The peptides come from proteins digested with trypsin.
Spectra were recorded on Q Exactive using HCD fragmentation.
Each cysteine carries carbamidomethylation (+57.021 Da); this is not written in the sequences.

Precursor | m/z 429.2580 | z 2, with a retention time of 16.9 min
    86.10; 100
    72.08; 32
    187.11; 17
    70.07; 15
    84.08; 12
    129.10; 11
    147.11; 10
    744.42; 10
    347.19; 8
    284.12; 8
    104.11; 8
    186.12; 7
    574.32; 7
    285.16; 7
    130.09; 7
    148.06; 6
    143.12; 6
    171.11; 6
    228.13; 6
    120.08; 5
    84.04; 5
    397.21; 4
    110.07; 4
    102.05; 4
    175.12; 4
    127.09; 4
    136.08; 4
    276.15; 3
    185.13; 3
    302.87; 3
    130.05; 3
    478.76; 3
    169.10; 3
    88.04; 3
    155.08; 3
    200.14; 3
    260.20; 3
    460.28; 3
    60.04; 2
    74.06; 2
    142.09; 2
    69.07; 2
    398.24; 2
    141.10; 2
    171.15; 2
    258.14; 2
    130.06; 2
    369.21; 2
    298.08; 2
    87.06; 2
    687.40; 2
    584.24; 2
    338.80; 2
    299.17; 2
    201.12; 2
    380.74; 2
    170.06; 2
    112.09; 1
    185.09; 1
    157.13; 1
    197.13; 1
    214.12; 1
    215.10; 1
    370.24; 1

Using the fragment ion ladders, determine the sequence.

In neutral form, the 2+ precursor at m/z 429.2580 has a mass of 856.501 Da.

Reading the y ions from the C-terminus, with water plus a proton (19.018) as the start:
y1 147.11: +128.09 = K
y2 276.15: +129.04 = E
y3 347.19: +71.04 = A
y4 460.28: +113.09 = L/I
y5 574.32: +114.04 = N
y6 687.40: +113.08 = L/I
y7 744.42: +57.02 = G
Whole peptide (MH+) minus the last y ion: 113.09 = L/I

In the b series, reading runs from the N-terminus and begins at a proton (1.007):
b2 171.11: +170.10 = tentatively A + V, or G + L/I, order unknown
b4 398.24: +227.13 = tentatively A + R, or L/I + N, or Q + V, order unknown

Peptide: LGINIAEK | calculated mass: 856.502 Da. The masses do not tell L from I, so that choice is not read from the ladders.

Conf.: 0.99
Fragment ions:
86.10 immonium L/I
84.08 immonium K-NH3
129.10 y1-H2O
147.11 y1
744.42 y7
347.19 y3
574.32 y5
285.16 int. GIN
130.09 y1-NH3
143.12 a2
171.11 b2
228.13 int. IN
84.04 immonium E-H2O
102.05 immonium E
276.15 y2
185.13 int. IA
200.14 int. IN-CO
460.28 y4
398.24 b4
258.14 y2-H2O
87.06 immonium N
687.40 y6
299.17 int. NIA
157.13 int. IA-CO
370.24 a4